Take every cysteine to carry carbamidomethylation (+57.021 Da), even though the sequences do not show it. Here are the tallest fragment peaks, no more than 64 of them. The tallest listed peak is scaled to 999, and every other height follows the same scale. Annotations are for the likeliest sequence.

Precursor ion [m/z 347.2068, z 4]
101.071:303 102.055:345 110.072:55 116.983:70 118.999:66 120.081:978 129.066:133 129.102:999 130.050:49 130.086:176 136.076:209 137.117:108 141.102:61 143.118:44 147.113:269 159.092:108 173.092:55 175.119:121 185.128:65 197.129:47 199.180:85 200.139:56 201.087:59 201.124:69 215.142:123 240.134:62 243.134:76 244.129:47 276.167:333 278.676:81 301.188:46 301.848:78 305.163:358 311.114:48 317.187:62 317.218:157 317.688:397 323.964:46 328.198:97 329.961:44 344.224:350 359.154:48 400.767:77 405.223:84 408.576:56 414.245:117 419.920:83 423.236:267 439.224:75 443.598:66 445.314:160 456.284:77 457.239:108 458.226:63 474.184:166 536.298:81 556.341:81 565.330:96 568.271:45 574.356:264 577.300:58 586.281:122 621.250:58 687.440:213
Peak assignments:
m/z 147.11: y1 +K
m/z 317.22: y3 +GL
m/z 445.31: y4 +K
m/z 574.36: y5 +E
m/z 687.44: y6 +L
m/z 344.22: y6^2
m/z 400.77: y7^2 +I
m/z 565.33: y10^2 +AEE
m/z 419.92: y11^3 +K
m/z 443.60: y12^3 +A
m/z 129.07: b2 +GA
m/z 328.20: b4 +KA
m/z 457.24: b5 +E
m/z 586.28: b6 +E
m/z 129.10: y1-H2O
m/z 130.09: y1-NH3
m/z 556.34: y5-H2O
m/z 278.68: y5-H2O^2
m/z 456.28: y8-H2O^2
m/z 240.13: b3-NH3
m/z 120.08: b3-H2O^2
m/z 568.27: b6-H2O
m/z 101.07: a2
m/z 173.09: int. AE-CO
m/z 200.14: int. AK
m/z 201.09: int. AE
m/z 243.13: int. EI
m/z 458.23: int. KAEE
m/z 102.06: Imm-E
Best hit: GAKAEEILEKGLK
Assignment confidence: 0.99
Modified residues: none
Elemental formula: C61H108N16O20
Monoisotopic mass: 1384.7926 Da
Mass error: +4.0 ppm
Matched intensity: 60%
Organism: Homo sapiens
Residues whose order the peaks leave open: G11-L12

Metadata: The material is from Homo sapiens. Recorded for this sample: material: breast tumour tissue (FFPE) spiked with super-SILAC mix. The sample was digested using trypsin. Fragmentation mode: HCD.